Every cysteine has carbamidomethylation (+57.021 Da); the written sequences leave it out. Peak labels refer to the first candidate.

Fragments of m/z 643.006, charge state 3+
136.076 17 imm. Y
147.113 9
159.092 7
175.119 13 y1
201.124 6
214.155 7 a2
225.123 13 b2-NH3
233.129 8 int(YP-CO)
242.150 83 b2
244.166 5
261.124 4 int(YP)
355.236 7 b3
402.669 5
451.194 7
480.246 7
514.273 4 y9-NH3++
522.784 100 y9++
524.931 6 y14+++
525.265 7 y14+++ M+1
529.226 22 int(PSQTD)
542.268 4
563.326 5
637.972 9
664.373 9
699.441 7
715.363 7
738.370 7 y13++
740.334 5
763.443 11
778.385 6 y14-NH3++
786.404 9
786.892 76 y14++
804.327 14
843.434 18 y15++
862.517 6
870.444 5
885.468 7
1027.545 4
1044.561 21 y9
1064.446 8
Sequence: IQIPSQTDPGTYPPTRR
ID confidence: 0.90
PTMs: none
Theoretical neutral mass: 1925.9959 Da
Explained intensity: 73%
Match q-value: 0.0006
From protein: K Homology domain-containing protein (Esi_0159_0027, D7FLD4)
Protein's organism: Ectocarpus siliculosus
Precursor neutral mass: 1925.996 Da
Order taken from the database: I1-Q2, S5-D8, P9-R16
Likely interfering peptide: RPSSNM(+15.99)DPYVVTGM(+15.99)IVK (3+, m/z 642.65): y1 147.113, b5 542.268, y5 563.326, y6 664.373, y7 763.443, b7 804.327, b9 1064.446

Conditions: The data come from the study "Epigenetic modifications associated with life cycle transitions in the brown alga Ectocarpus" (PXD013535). Material from Ectocarpus siliculosus was analysed. Recorded for this sample: strain: Ec32; material: histones from isolated nuclei; extract: acid-extracted histones, SDS-PAGE gel band, protease digest. The proteins underwent trypsin digestion. Mass spectrometer Q Exactive HF-X, fragmentation HCD.